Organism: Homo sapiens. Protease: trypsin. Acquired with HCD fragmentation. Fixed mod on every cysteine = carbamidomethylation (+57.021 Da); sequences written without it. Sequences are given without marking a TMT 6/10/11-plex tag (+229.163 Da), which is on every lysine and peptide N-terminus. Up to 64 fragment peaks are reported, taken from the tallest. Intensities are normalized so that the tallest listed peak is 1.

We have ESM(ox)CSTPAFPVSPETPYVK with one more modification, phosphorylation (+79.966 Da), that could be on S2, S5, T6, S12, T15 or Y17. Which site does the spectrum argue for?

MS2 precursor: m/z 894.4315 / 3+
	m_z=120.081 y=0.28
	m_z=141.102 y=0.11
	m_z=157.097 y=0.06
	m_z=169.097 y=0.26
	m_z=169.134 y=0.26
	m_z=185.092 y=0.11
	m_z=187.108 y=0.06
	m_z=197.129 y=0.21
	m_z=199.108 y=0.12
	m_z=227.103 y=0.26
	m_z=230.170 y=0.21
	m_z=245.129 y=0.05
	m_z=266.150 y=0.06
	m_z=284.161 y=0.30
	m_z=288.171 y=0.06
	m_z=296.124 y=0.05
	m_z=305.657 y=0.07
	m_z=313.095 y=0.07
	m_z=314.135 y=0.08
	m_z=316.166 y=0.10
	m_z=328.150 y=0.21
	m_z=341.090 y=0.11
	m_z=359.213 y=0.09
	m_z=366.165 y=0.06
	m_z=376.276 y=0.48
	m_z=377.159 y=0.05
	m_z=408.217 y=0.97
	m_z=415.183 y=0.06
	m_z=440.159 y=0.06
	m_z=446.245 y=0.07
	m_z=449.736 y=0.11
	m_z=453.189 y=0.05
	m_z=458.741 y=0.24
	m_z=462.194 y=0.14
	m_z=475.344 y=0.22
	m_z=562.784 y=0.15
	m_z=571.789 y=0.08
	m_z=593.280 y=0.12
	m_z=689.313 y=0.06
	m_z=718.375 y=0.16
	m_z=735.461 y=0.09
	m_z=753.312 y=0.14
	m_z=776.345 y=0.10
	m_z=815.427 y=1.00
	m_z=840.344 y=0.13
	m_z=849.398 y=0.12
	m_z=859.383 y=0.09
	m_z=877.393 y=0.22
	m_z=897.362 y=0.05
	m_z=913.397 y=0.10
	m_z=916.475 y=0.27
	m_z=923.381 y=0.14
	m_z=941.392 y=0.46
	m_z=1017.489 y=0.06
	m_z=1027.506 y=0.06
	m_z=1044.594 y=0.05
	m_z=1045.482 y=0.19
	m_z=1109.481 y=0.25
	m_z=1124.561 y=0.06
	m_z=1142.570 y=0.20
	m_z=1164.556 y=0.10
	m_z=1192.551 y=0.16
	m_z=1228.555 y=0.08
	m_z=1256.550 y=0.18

site: Y17 | peptide: ESM(ox)CSTPAFPVSPETPY(ph)VK. Ion evidence (y4 2+ at 408.217, y3 at 718.375 and y4 at 815.427) fits Y17, not T15. The fragment evidence, y4 2+ at 408.217, y4 at 815.427 and y5 at 916.475, agrees with Y17 but not with S12. Agreement with y4 2+ at 408.217, y4 at 815.427 and b6 at 941.392 is found for Y17 but not for T6.

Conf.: secure, 99%
Peak labels: {"120.08": "F immonium", "141.10": "int. PA-CO", "157.10": "int. SP-CO", "169.10": "int. PA", "169.13": "int. PV-CO", "185.09": "int. SP", "187.11": "int. VS", "197.13": "int. PV", "199.11": "int. TP", "227.10": "int. PE", "230.17": "whole tag", "245.13": "int. FP", "266.15": "int. PVS-H2O", "284.16": "int. PVS", "296.12": "int. SPE-H2O", "313.10": "int. PY(ph)-CO", "314.14": "int. SPE", "316.17": "int. PAF", "328.15": "int. PET", "341.09": "int. PY(ph)", "359.21": "b1", "376.28": "y1", "408.22": "y4 2+", "415.18": "int. SPET", "440.16": "int. PY(ph)V", "446.25": "b2", "449.74": "y5-H2O 2+", "458.74": "y5 2+", "475.34": "y2", "562.78": "y7-H2O 2+", "571.79": "y7 2+", "593.28": "b3", "689.31": "b4-CH4SO", "718.38": "y3", "753.31": "b4", "776.35": "b5-CH4SO", "815.43": "y4", "840.34": "b5", "877.39": "b6-CH4SO", "913.40": "a6", "916.48": "y5", "923.38": "b6-H2O", "941.39": "b6", "1027.51": "y6-H2O", "1045.48": "b8-CH4SO", "1109.48": "b8", "1124.56": "y7-H2O", "1142.57": "y7", "1192.55": "b9-CH4SO", "1228.56": "a9", "1256.55": "b9"}